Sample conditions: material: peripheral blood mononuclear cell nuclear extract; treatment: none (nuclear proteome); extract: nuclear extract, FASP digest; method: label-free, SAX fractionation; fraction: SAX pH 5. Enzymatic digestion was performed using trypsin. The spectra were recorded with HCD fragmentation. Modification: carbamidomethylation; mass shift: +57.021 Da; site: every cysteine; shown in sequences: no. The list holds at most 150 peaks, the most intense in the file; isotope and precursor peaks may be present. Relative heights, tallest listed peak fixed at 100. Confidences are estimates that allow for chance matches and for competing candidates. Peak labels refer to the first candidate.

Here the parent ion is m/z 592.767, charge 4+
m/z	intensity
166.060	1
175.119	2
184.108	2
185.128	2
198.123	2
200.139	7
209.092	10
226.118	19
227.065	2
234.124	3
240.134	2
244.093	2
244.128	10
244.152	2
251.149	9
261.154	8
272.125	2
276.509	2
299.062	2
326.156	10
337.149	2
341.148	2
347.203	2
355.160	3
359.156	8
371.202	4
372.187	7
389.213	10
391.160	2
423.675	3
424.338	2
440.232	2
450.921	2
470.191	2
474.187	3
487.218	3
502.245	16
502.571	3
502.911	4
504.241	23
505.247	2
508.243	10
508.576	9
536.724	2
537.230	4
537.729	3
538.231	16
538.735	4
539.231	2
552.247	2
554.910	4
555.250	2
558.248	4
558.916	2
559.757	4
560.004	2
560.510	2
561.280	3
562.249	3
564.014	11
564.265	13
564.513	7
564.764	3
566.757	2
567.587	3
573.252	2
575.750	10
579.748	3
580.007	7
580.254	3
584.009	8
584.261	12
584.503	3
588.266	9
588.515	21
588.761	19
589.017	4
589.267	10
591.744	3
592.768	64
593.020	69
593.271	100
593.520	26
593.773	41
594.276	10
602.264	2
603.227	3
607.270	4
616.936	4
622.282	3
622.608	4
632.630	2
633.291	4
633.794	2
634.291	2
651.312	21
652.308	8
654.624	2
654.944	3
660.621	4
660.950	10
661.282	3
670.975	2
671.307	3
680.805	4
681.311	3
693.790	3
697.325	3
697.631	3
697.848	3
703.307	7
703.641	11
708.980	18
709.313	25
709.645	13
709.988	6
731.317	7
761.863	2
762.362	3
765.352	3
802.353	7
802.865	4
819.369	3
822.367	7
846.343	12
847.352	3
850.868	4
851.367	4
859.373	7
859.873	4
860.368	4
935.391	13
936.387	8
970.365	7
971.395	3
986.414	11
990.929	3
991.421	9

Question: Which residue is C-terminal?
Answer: Lysine [K].

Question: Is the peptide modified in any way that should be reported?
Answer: Negative.

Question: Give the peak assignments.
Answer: 261.154 y2, 389.213 y3, 504.241 y4, 651.312 y5, 326.156 y5^2, 765.352 y6, 822.367 y7, 633.291 y11^2, 697.325 y12^2, 761.863 y13^2, 508.243 y13^3, 819.369 y14^2, 708.980 y18^3, 564.014 y19^4, 244.128 b2, 359.156 b3, 474.187 b4, 602.264 b5, 731.317 b6, 846.343 b7, 423.675 b7^2, 552.247 b9^2, 680.805 b11^2, 802.353 b14^2, 859.373 b15^2, 573.252 b15^3, 622.282 b16^3, 660.621 b17^3, 703.307 b18^3, 371.202 y3-H2O, 372.187 y3-NH3, 487.218 y4-NH3, 991.421 y9-NH3, 559.757 y10-H2O^2, 226.118 b2-H2O, 341.148 b3-H2O, 584.261 b5-H2O, 850.868 b15-NH3^2, 588.266 p-H2O^4, 588.515 p-NH3^4, 592.768 p^4, 244.093 int DQ, 391.160 int FDQ, 505.247 y4 isotope, 508.576 y13^3 isotope, 564.265 y19^4 isotope, 564.513 y19^4 2nd isotope, 564.764 y19^4 3rd isotope, 588.761 p-NH3^4 isotope, 589.017 p-NH3^4 2nd isotope, 589.267 p-NH3^4 3rd isotope, 593.020 p^4 isotope, 593.271 p^4 2nd isotope, 593.520 p^4 3rd isotope, 633.794 y11^2 isotope, 634.291 y11^2 2nd isotope, 681.311 b11^2 isotope, 703.641 b18^3 isotope, 709.313 y18^3 isotope, 709.645 y18^3 2nd isotope, 762.362 y13^2 isotope, 847.352 b7 isotope, 851.367 b15-NH3^2 isotope, 859.873 b15^2 isotope, 860.368 b15^2 2nd isotope

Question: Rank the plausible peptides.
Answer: DKDDKEDEKEKDAGNFDQNK (confidence 0.99)